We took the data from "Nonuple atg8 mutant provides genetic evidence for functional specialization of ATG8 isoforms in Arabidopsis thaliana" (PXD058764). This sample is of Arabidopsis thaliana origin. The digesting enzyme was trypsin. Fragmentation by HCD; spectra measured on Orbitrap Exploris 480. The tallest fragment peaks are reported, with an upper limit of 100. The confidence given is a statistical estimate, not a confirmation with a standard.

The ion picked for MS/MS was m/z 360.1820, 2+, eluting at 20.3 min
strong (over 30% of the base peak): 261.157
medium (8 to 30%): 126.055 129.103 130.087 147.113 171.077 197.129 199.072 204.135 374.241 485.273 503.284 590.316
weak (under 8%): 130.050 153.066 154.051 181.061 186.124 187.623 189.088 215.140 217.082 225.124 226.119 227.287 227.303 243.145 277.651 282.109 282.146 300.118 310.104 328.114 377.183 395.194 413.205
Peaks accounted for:
y1: 147.113
y2: 204.135
y3: 261.157
y4: 374.241
y4++: 187.623
y5: 503.284
y6: 590.316
b2: 217.082
y1-H2O: 129.103
y1-NH3: 130.087
y2-H2O: 186.124
y3-H2O: 243.145
y5-H2O: 485.273
b2-H2O: 199.072
b3-H2O: 328.114
a2: 189.088
Match: ESEIGGK
Match confidence: possible
Runners-up: ESELGGK [possible]